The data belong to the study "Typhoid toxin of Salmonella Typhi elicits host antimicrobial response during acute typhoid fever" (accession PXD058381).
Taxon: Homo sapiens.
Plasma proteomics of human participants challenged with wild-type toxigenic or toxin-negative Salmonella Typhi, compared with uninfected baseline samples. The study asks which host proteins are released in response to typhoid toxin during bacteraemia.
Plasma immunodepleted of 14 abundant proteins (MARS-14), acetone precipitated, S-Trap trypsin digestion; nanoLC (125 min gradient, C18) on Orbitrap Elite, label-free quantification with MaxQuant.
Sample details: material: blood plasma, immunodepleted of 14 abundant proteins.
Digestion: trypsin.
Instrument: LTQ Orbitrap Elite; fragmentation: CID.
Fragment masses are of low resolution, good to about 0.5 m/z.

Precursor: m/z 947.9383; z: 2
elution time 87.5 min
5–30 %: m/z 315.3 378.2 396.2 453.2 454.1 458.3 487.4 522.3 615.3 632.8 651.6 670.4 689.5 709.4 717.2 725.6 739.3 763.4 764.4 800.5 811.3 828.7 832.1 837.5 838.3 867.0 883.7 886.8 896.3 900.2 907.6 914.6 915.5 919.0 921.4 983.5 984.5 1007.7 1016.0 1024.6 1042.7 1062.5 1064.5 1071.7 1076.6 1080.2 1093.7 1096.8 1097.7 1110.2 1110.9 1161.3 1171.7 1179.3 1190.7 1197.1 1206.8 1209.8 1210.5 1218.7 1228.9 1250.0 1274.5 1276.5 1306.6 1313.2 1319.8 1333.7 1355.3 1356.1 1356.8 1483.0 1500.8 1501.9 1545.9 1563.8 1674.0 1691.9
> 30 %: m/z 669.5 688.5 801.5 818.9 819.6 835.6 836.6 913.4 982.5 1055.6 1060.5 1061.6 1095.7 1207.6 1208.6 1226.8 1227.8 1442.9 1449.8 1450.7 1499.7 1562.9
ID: (fo)-TEHGSEMLFFGNAIEGK
Chance of being right: 0.80
Lower-ranked matches: T(fo)EHGSEMLFFGNAIEGK (confidence 0.10)
Fragment annotation (first sequence):
688.5 y7
835.6 y8
982.5 y9
1095.7 y10
1226.8 y11
1442.9 y13
1499.7 y14
818.9 y15(2+)
883.7 y16(2+)
396.2 b3
453.2 b4
669.5 b6
800.5 b7
913.4 b8
1060.5 b9
1207.6 b10
1449.8 b13
1562.9 b14
1691.9 b15
315.3 y3-H2O
378.2 b3-H2O
522.3 b5-H2O
1042.7 b9-H2O
1674.0 b15-H2O
670.4 b6 13C
689.5 y7 13C
836.6 y8 13C
914.6 b8 13C
983.5 y9 13C
1061.6 b9 13C
1096.8 y10 13C
1450.7 b13 13C
1500.8 y14 13C
1563.8 b14 13C